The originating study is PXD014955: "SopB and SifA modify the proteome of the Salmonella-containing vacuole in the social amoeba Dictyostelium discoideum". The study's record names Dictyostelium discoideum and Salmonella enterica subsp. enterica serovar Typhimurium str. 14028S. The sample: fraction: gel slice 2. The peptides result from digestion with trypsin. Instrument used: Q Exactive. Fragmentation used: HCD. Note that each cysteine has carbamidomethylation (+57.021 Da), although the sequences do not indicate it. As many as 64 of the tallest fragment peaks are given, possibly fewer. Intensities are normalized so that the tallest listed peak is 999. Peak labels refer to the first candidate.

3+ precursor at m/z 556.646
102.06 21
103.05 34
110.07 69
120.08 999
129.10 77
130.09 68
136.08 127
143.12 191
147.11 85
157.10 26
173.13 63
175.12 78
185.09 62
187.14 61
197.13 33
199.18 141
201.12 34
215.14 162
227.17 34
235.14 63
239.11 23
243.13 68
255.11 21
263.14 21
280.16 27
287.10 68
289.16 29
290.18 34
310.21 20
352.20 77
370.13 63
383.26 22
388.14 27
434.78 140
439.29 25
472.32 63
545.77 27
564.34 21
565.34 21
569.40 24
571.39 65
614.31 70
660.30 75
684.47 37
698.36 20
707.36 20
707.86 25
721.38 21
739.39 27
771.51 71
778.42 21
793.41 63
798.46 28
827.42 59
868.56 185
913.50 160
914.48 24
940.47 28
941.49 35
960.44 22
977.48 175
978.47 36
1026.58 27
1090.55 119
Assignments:
immonium E: 102.06
immonium H: 110.07
immonium F: 120.08
y1: 175.12
a2: 199.18
b2: 227.17
y2: 289.16
internal LTH: 352.20
y10(2+): 614.31
y5: 660.30
y12(2+): 721.38
y8-NH3: 960.44
y8: 977.48
Top hit: ILLTHLGFLNQENR 99%
Modifications: none
Molecular formula: C75H122N22O21
Backbone bonds with an ion: 6 of 13
Source protein: Rap-GAP domain-containing protein DDB_G0281809 (DDB_G0281809, Q54TK4)
Species: Dictyostelium discoideum
Order not shown by the fragments: L3-T4, H5-L6, G7-L9, N10-E12